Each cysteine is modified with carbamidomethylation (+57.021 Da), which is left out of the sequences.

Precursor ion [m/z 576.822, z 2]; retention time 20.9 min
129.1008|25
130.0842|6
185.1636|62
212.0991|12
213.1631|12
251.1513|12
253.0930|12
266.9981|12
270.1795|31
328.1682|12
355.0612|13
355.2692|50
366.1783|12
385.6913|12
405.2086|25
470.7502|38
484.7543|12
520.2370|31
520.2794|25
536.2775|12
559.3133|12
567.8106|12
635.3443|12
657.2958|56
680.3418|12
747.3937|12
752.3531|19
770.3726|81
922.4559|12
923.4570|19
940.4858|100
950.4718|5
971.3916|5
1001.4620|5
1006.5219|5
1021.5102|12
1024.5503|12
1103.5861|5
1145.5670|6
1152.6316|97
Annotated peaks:
405.2086 y_4
520.2370 y_5
657.2958 y_6
770.3726 y_7
385.6913 y_7(2+)
940.4858 y_9
470.7502 y_9(2+)
520.2794 y_10(2+)
213.1631 b_2
270.1795 b_3
1006.5219 b_10
129.1008 y_1-H2O
130.0842 y_1-NH3
922.4559 y_9-H2O
923.4570 y_9-NH3
185.1636 a_2
567.8106 parent-H2O(2+)
1152.6316 parent
251.1513 LH internal
253.0930 HD internal
366.1783 LHD internal
Assignment: LVGILHDSGNK
Estimated probability: 99%
Other possibilities: n/a
Explained intensity: 74%
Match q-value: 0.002
Source protein: Uncharacterized protein LOC101494407 isoform X1 (LOC101494407, A0A1S2YPJ3)
Protein positions: 81-91
Residues the ladder does not order: S8-N10

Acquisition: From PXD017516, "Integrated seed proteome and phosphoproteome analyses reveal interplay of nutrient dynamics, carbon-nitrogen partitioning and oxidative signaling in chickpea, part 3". Organism: Cicer arietinum. Phosphoproteome study of chickpea seeds across three sequential developmental phases (nutrient synthesis, accumulation and utilization), spanning the photoheterotrophic developing seed to mature and germinating seeds. TiO2-enriched phosphopeptides from each phase were analysed in triplicate. Digested with trypsin. Mass spectrometer: TripleTOF 6600.